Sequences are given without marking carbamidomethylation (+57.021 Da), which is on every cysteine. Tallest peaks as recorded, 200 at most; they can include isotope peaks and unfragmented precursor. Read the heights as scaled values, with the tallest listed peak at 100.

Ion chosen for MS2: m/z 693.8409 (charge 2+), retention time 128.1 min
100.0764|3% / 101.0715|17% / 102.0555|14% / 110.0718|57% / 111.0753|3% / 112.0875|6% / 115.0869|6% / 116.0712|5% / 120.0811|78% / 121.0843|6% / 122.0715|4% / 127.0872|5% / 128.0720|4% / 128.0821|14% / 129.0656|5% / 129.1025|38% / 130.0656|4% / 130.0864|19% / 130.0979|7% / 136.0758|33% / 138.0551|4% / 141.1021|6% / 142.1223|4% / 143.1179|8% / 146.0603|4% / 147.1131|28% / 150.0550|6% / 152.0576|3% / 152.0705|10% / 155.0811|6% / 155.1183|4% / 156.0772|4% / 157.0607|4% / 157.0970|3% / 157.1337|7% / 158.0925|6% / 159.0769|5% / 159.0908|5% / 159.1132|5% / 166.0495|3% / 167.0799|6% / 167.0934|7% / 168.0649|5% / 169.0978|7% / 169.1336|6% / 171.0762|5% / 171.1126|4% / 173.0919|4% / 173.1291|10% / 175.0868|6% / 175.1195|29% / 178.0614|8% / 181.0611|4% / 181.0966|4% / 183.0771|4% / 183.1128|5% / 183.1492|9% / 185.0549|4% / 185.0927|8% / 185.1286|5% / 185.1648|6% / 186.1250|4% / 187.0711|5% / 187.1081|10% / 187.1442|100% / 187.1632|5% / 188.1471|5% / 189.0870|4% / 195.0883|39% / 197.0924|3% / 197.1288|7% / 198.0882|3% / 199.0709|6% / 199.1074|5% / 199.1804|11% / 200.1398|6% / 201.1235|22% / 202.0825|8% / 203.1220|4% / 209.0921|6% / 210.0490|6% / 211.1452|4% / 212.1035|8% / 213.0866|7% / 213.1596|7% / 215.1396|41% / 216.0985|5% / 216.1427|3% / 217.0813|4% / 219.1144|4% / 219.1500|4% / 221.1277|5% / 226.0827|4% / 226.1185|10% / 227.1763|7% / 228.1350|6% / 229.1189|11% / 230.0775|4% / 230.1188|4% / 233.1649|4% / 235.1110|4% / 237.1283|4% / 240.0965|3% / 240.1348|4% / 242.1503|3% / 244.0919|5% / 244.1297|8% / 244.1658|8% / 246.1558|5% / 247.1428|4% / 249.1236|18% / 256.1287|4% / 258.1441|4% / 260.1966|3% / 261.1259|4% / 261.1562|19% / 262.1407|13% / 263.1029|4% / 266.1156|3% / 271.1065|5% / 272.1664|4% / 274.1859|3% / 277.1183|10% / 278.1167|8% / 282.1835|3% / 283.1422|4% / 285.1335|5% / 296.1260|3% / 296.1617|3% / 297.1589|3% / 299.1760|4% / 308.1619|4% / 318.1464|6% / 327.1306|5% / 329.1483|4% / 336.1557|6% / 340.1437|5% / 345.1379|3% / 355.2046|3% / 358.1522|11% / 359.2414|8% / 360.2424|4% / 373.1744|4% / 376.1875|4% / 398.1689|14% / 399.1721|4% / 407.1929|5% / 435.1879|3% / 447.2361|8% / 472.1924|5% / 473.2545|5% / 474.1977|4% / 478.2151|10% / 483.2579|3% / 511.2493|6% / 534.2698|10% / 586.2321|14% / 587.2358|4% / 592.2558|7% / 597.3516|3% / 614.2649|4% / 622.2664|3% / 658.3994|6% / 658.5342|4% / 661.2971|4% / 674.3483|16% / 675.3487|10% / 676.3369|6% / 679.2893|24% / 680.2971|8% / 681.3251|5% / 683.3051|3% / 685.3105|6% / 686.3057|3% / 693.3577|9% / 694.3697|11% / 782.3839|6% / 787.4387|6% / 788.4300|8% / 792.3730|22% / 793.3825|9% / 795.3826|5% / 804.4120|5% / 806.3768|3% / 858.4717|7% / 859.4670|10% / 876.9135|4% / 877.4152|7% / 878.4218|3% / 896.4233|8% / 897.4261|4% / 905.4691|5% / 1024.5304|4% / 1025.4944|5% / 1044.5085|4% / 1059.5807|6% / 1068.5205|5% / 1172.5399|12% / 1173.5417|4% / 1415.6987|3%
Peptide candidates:
* TLFENTFSWNK, probability 99%
Modified residues: none
Formula: C65H91N15O19
Calculated mass: 1385.6616 Da
Error: +4.1 ppm
From protein: Carboxypeptidase (ctsa-2, Q94269)
Neutral mass: 1385.667 Da
Fragment matches: 187.1442 -> a2, 120.0811 -> imm F, 215.1396 -> b2, 129.1025 -> y1-18, 147.1131 -> y1, 130.0864 -> y1-17, 261.1562 -> y2, 102.0555 -> imm E, 1172.5399 -> y9, 534.2698 -> y4, 896.4233 -> y7, 244.1297 -> y2-17, 447.2361 -> y3, 197.1288 -> b2-18, 121.0843 -> imm F iso1, 782.3839 -> y6, 336.1557 -> internal TFS, 318.1464 -> internal TFS-18, 188.1471 -> a2 iso1, 159.0908 -> imm W, 897.4261 -> y7 iso1, 1173.5417 -> y9 iso1, 216.1427 -> b2 iso1

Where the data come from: Species listed for the study: Caenorhabditis elegans and Homo sapiens. The protease used was trypsin. Measured on Q Exactive HF (HCD).